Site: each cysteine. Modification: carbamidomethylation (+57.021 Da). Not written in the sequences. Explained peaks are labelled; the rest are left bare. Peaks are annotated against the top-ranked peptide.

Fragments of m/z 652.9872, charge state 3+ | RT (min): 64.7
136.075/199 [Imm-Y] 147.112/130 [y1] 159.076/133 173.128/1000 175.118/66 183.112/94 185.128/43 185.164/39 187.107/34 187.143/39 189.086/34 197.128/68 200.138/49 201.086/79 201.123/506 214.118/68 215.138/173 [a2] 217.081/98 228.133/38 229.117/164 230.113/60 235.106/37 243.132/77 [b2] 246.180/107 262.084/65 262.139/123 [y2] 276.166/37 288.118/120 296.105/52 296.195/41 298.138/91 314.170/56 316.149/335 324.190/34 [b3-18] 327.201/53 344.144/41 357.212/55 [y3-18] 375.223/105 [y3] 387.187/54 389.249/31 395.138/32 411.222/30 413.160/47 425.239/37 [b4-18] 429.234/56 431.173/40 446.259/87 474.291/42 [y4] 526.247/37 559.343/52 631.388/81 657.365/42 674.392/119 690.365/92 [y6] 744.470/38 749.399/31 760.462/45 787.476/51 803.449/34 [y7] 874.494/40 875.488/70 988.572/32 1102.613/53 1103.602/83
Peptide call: ELVTCYAESTLSEVIDK [strong]
Elemental formula: C84H137N19O32S
Precursor mass error: -0.0 ppm
Cleavages seen: 7 of 16
Observed mass: 1955.940 Da
Order taken from the database: E1-L2, V3-T10, S12-E13
Looks chimeric with: SLDLDSIIAEVK, charge 2, m/z 651.86; its peaks: b2 201.123, y2 246.180, b3 316.149, b4 429.234, y4 446.259, y5 559.343

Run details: Protein digestion was performed with trypsin. Fragmented using HCD.